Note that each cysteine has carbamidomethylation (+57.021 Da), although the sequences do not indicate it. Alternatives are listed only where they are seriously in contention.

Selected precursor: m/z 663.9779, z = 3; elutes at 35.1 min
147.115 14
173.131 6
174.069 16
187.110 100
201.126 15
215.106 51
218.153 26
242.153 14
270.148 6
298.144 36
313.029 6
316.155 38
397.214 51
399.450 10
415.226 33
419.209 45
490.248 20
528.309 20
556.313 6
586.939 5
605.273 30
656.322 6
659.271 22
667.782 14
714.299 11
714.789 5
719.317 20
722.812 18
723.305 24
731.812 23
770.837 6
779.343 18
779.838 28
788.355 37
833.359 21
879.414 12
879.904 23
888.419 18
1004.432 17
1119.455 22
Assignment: DVTVLQNTDGN[Deamidated]NNEAWAK
Confidence: long shot, 20%
Close rivals: DVTVLQNTDGNN[Deamidated]NEAWAK [long shot, 20%]; DVTVLQNTDGNNN[Deamidated]EAWAK [long shot, 20%]; DVTVLQN[Deamidated]TDGNNNEAWAK [long shot, 20%]
Peak identities under the best match:
147.115	y1
187.110	a2
201.126	y2-17
215.106	b2
218.153	y2
242.153	internal LQ
298.144	b3-18
316.155	b3
397.214	b4-18
415.226	b4
528.309	b5
659.271	y12-17^2+
667.782	y12^2+
722.812	y13-18^2+
723.305	y13-17^2+
731.812	y13^2+
779.343	y14-18^2+
779.838	y14-17^2+
788.355	y14^2+
879.414	y16-18^2+
879.904	y16-17^2+
888.419	y16^2+
1004.432	y9
1119.455	y10

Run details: Sample: Homo sapiens. Protease for the digest: trypsin. Which fragmentation method? HCD.